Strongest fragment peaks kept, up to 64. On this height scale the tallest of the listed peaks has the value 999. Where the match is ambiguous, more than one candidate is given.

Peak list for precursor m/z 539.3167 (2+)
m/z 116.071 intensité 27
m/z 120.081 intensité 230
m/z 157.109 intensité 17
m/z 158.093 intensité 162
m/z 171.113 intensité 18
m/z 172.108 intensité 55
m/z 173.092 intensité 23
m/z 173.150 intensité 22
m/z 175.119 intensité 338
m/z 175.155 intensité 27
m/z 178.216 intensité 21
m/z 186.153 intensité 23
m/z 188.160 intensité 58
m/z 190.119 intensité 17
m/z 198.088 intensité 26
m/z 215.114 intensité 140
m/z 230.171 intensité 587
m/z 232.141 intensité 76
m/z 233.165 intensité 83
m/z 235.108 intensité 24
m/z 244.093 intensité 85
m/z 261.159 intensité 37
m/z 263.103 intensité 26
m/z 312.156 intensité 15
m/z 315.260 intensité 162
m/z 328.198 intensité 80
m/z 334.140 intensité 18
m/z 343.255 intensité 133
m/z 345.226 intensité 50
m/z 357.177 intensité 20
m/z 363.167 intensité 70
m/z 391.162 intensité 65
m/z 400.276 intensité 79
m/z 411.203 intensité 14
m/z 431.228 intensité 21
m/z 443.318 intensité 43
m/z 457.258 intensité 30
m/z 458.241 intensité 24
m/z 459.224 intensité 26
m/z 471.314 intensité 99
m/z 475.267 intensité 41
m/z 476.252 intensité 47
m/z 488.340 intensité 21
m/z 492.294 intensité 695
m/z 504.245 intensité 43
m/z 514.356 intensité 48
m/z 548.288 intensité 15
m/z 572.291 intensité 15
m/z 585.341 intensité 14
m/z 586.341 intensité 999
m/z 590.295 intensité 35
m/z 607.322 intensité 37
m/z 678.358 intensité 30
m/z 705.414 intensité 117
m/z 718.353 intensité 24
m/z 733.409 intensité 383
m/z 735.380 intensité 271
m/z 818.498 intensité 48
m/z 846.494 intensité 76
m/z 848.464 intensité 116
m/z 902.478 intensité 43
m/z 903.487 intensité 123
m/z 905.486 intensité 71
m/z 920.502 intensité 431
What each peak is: 175.119: y(1), 232.141: y(2), 345.226: y(3), 492.294: y(4), 607.322: y(5), 678.358: y(6), 735.380: y(7), 343.255: b(1), 400.276: b(2), 471.314: b(3), 586.341: b(4), 733.409: b(5), 846.494: b(6), 157.109: y(1)-18, 158.093: y(1)-17, 215.114: y(2)-17, 328.198: y(3)-17, 475.267: y(4)-17, 590.295: y(5)-17, 718.353: y(7)-17, 315.260: a(1), 443.318: a(3), 705.414: a(5), 818.498: a(6), 171.113: internal LG, 233.165: internal FL-28, 235.108: internal DF-28, 244.093: internal GAD, 261.159: internal FL, 263.103: internal DF, 334.140: internal ADF, 391.162: internal GADF, 120.081: imm F, 230.171: cleaved tag
Match: [+229.1629]-IGADFLGR, almost certain, 99%
Molecular formula: C46[13C]4H81N12[15N]O13
Calculated monoisotopic mass: 1076.6181 Da
Explained intensity: 78%
Cleavages seen: 7 of 7
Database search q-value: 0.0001
Species: Mus musculus
Measured neutral mass: 1076.619 Da
Residues the ladder does not order: none

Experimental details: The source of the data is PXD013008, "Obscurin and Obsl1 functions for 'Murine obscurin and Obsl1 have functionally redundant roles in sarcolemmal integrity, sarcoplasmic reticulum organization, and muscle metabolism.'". The sample derives from Mus musculus. Conditions of this sample: run type: fraction series; material: soleus muscle. The digesting enzyme was trypsin. Acquisition details: instrument LTQ Orbitrap Elite, fragmentation HCD.